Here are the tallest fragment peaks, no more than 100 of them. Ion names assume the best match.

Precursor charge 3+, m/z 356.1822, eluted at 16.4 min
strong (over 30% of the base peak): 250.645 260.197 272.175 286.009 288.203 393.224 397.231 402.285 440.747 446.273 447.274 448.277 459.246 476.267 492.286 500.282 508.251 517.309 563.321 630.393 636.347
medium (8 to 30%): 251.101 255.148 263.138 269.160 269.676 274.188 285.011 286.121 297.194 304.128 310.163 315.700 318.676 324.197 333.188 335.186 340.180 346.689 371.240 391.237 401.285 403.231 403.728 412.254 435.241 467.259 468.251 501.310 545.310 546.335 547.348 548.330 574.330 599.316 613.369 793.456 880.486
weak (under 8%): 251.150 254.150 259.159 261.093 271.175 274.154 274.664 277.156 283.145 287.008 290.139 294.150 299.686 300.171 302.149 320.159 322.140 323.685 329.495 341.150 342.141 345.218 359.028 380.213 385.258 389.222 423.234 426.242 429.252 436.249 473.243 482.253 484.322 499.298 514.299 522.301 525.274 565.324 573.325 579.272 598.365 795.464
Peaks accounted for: [(393.224, "y3 +FAR"), (508.251, "y4 +D"), (636.347, "y5 +K"), (318.676, "y5++"), (403.728, "y7++ +GI"), (468.251, "y8++ +E"), (261.093, "b2 +ME"), (310.163, "y5-NH3++"), (459.246, "y8-H2O++")]
Candidate peptides:
1. MEGIKDFAR: 0.90
Modifications: none | Molecular formula: C46H75N13O14S | Monoisotopic mass: 1065.5277 Da | Precursor mass error: -2.8 ppm | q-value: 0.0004 | Organism: Myxococcus xanthus
Probably co-isolated: LASYLDKVR, 3+, precursor 355.54. Ions: y2 274.188, y3 402.285, y4 517.309, y5 630.393, y6 793.456, y7 880.486

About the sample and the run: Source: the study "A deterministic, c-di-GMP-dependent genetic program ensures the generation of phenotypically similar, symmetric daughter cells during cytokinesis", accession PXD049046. Species of origin: Myxococcus xanthus. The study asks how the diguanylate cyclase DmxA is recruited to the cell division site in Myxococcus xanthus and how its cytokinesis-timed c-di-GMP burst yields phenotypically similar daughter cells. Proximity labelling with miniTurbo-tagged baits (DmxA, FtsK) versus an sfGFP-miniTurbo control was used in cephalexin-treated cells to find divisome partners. Sample details: material: cells; treatment: biotin 100 µM and cephalexin 35 µg/ml; time: 4 h; medium: 1% CTT liquid medium; extract: streptavidin enrichment of biotinylated proteins, on-bead tryptic digest. Proteins were subjected to digestion with trypsin. Spectra were recorded on Orbitrap Exploris 480 using HCD fragmentation.